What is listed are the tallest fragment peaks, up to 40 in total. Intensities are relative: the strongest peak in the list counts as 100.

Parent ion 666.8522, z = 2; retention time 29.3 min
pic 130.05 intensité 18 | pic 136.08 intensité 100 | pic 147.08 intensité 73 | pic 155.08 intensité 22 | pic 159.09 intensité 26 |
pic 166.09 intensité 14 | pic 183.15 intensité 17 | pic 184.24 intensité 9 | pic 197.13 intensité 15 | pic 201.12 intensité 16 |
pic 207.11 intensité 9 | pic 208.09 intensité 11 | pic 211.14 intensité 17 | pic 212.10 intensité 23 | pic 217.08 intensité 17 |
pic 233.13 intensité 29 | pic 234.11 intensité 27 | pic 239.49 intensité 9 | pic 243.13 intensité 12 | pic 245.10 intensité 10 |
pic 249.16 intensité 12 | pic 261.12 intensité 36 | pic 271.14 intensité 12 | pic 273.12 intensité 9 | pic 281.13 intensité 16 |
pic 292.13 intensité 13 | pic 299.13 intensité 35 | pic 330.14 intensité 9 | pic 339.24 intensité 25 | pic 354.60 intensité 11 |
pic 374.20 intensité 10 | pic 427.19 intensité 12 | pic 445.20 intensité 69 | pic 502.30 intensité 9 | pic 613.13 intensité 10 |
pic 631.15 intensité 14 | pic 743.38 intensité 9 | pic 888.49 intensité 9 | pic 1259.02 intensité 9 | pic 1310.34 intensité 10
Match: unidentified
Precursor neutral mass: 1331.690 Da

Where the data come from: Sample species: Medicago x varia. The study examines how tannin supplementation affects the fate of dietary alfalfa protein along the ruminant digestive tract, using a dynamic in vitro digester under controlled conditions. Peptides and proteins released during digestion were identified by high-resolution LC-MS/MS with label-free quantitation. Enzyme field: none; sample not digested.